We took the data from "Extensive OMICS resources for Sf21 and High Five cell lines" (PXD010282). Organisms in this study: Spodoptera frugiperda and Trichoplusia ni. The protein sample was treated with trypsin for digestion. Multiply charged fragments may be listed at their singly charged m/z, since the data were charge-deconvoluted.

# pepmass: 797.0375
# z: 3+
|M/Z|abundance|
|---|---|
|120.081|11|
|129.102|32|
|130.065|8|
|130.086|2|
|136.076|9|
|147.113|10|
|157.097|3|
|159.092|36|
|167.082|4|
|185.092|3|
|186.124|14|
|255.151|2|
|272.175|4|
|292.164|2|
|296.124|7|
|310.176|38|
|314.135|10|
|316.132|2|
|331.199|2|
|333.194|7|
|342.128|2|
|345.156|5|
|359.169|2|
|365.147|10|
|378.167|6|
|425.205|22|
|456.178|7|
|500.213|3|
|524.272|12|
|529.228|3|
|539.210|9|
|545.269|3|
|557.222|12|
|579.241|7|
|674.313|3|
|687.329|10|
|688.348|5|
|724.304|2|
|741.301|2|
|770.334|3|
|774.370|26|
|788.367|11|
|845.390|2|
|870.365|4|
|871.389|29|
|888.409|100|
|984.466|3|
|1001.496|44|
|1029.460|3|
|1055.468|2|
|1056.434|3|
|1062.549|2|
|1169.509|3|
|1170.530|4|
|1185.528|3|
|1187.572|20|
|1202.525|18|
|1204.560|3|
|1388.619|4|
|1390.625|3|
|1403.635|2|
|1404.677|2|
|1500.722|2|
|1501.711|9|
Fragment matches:
147.113: y1 +K
310.176: y2 +Y
425.205: y3 +D
524.272: y4 +V
687.329: y5 +Y
774.370: y6 +S
888.409: y7 +N
1001.496: y8 +L
1187.572: y9 +W
1403.635: y11 +SE
1500.722: y12 +P
333.194: b3 +FGK
545.269: b5 +PN(+0.98)
674.313: b6 +E
788.367: b7 +N
1202.525: b11
1388.619: b12 +W
1501.711: b13 +L
129.102: y1-H2O
130.086: y1-NH3
292.164: y2-H2O
984.466: y8-NH3
1170.530: y9-NH3
770.334: b7-H2O
871.389: b8-H2O
1055.468: b10-H2O
1185.528: b11-NH3
157.097: internal PS-CO
167.082: internal PS-H2O
185.092: internal PS
186.124: internal GK
296.124: internal PSE-H2O
314.135: internal PSE
316.132: internal EW
342.128: internal PN(+0.98)E
365.147: internal NSY
378.167: internal YVD
500.213: internal PSEW
557.222: internal PN(+0.98)ENT
120.081: Imm-F
136.076: Imm-Y
159.092: Imm-W
Call: FGKPN(+0.98)ENTPSEWLNSYVDYK - 95%
Modifications: deamidation on N5; Molecular formula: C109H153N25O36; Theoretical neutral mass: 2388.0910 Da; Error: -0.1 ppm; Bonds covered: 15 of 19; Source protein: H/ACA ribonucleoprotein complex subunit 4-like (LOC113492352, A0A7E5VBG0); Position in protein: 403-422; Taxon: Trichoplusia ni; Observed mass: 2388.091 Da; Order taken from the database: F1-K3, P4-N5, S10-E11